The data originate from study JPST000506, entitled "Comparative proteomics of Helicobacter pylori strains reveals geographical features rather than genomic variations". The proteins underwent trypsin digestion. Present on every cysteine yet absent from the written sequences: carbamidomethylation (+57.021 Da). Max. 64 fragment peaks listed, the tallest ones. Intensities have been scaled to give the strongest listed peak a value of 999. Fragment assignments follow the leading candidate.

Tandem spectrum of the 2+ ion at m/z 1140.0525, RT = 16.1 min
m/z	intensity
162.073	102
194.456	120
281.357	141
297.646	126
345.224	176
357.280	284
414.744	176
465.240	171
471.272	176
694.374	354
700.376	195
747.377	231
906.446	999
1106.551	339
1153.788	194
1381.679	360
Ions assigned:
* 345.224 = y(3)+
* 694.374 = y(5)+
* 906.446 = y(7)+
* 1106.551 = y(9)+
* 1381.679 = y(11)+
Putative peptide: YLLNCSFFQSLPDYWGLR
Assignment confidence: 90%
Other possibilities: none
Mods: only the fixed ones | Elemental formula: C108H151N25O28S | Matched intensity: 54% | Cleavages seen: 5 of 17